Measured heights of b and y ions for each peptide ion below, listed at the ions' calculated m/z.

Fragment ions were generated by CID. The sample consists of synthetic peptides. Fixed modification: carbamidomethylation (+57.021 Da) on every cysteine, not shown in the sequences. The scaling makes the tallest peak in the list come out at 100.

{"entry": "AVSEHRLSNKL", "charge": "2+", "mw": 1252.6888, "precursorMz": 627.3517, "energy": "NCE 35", "mz_values": [260.197, 374.240, 387.187, 397.219, 434.262, 440.735, 461.272, 497.757, 498.783, 542.299, 561.804, 574.356, 591.833, 680.347, 730.457, 793.432, 867.516, 880.464, 994.506, 996.559, 1083.591], "intensity_values": [6, 6, 3, 3, 10, 3, 3, 17, 16, 25, 100, 13, 14, 14, 8, 8, 14, 5, 8, 3, 11], "label": ["y2", "y3", "b4", "b7^2+", "y7^2+", "b8^2+", "y4", "b9^2+", "y8^2+", "y9^2+", "b10^2+", "y5", "y10^2+", "b6", "y6", "b7", "y7", "b8", "b9", "y8", "y9"]}

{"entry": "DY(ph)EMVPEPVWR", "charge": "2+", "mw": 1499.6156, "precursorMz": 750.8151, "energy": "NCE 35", "mz_values": [359.064, 361.198, 392.211, 441.745, 460.267, 488.106, 557.319, 571.787, 619.147, 686.362, 693.302, 718.215, 783.415, 815.268, 882.483, 944.311, 1013.524, 1140.432, 1142.566, 1326.511], "intensity_values": [3, 2, 2, 1, 1, 7, 7, 2, 14, 5, 4, 75, 100, 3, 9, 3, 4, 3, 3, 4], "label": ["b2", "y2", "y6^2+", "y7^2+", "y3", "b3", "y4", "y9^2+", "b4", "y5", "y10^2+", "b5", "y6", "b6", "y7", "b7", "y8", "b9", "y9", "b10"]}

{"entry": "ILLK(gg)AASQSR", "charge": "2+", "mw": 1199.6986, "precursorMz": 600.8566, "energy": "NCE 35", "mz_values": [175.119, 227.175, 262.151, 274.643, 310.162, 327.221, 340.259, 390.210, 406.255, 431.230, 470.285, 477.242, 487.773, 513.801, 544.315, 548.279, 582.397, 619.316, 653.434, 724.472, 811.504, 861.454, 939.562, 974.538, 1026.594], "intensity_values": [3, 12, 22, 3, 3, 1, 7, 10, 1, 24, 8, 39, 100, 4, 89, 38, 68, 69, 17, 25, 7, 25, 19, 16, 8], "label": ["y1", "b2", "y2", "y5^2+", "y6^2+", "b5^2+", "b3", "y3", "b7^2+", "y7^2+", "b8^2+", "y4", "y8^2+", "b9^2+", "y9^2+", "y5", "b4", "y6", "b5", "b6", "b7", "y7", "b8", "y8", "b9"]}

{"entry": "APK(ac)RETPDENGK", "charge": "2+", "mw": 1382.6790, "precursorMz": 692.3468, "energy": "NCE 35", "mz_values": [204.134, 318.177, 339.203, 363.201, 411.727, 447.220, 469.241, 495.304, 523.249, 533.762, 562.247, 590.783, 608.302, 619.294, 624.346, 656.828, 659.299, 725.394, 760.347, 822.447, 889.390, 937.474, 1045.491, 1066.516, 1180.559, 1215.596, 1237.581], "intensity_values": [6, 19, 3, 2, 7, 38, 4, 12, 3, 5, 6, 11, 13, 17, 19, 36, 73, 49, 10, 4, 3, 100, 8, 41, 19, 2, 13], "label": ["y2", "y3", "b3", "b6^2+", "b7^2+", "y4", "b8^2+", "b4", "y9^2+", "b9^2+", "y5", "b10^2+", "y10^2+", "b11^2+", "b5", "y11^2+", "y6", "b6", "y7", "b7", "y8", "b8", "y9", "b9", "b10", "y10", "b11"]}

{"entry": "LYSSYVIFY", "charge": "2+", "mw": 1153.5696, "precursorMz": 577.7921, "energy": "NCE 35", "mz_values": [182.081, 277.155, 329.150, 364.187, 442.234, 451.219, 541.302, 614.282, 704.365, 713.350, 791.397, 826.435, 878.429, 973.503], "intensity_values": [27, 3, 65, 2, 83, 11, 29, 21, 8, 100, 5, 74, 3, 50], "label": ["y1", "b2", "y2", "b3", "y3", "b4", "y4", "b5", "y5", "b6", "y6", "b7", "y7", "b8"]}

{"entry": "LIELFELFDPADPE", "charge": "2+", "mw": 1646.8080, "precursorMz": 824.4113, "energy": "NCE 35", "mz_values": [245.113, 356.218, 360.140, 431.177, 469.302, 528.230, 616.370, 643.257, 745.413, 790.325, 858.497, 903.409, 1005.566, 1032.452, 1120.593, 1179.520, 1288.682, 1292.604, 1403.709, 1500.762], "intensity_values": [29, 8, 12, 3, 8, 51, 8, 94, 65, 28, 25, 44, 100, 18, 42, 4, 10, 1, 83, 6], "label": ["y2", "b3", "y3", "y4", "b4", "y5", "b5", "y6", "b6", "y7", "b7", "y8", "b8", "y9", "b9", "y10", "b11", "y11", "b12", "b13"]}

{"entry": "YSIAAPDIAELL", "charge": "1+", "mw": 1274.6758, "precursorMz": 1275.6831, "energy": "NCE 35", "mz_values": [506.261, 558.350, 603.314, 673.377, 718.341, 770.429, 831.425, 841.467, 902.462, 912.504, 1025.588, 1031.504, 1144.589], "intensity_values": [3, 1, 1, 3, 4, 67, 22, 19, 14, 6, 2, 41, 100], "label": ["b5", "y5", "b6", "y6", "b7", "y7", "b8", "y8", "b9", "y9", "y10", "b10", "b11"]}

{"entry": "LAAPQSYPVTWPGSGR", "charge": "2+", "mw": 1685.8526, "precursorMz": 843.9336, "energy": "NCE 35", "mz_values": [376.194, 473.247, 481.277, 568.309, 659.326, 667.828, 716.354, 731.372, 751.873, 760.374, 787.392, 859.442, 927.493, 956.495, 1028.541, 1119.558, 1206.590, 1214.620, 1334.649, 1431.702, 1455.727], "intensity_values": [1, 54, 2, 3, 19, 1, 100, 37, 26, 17, 1, 1, 9, 94, 8, 11, 10, 28, 1, 4, 1], "label": ["y4", "y5", "b5", "b6", "y6", "y12^2+", "y13^2+", "b7", "y14^2+", "y7", "y15^2+", "y8", "b9", "y9", "b10", "y10", "y11", "b11", "y12", "y13", "b14"]}

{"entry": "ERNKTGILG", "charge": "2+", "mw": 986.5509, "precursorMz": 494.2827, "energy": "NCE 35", "mz_values": [189.123, 286.151, 343.683, 359.229, 400.194, 429.761, 456.767, 460.277, 528.289, 588.372, 629.337, 686.358, 702.414, 799.442], "intensity_values": [20, 5, 4, 2, 29, 100, 59, 4, 23, 2, 7, 5, 5, 41], "label": ["y2", "b2", "b6^2+", "y4", "b3", "y8^2+", "b8^2+", "y5", "b4", "y6", "b5", "b6", "y7", "b7"]}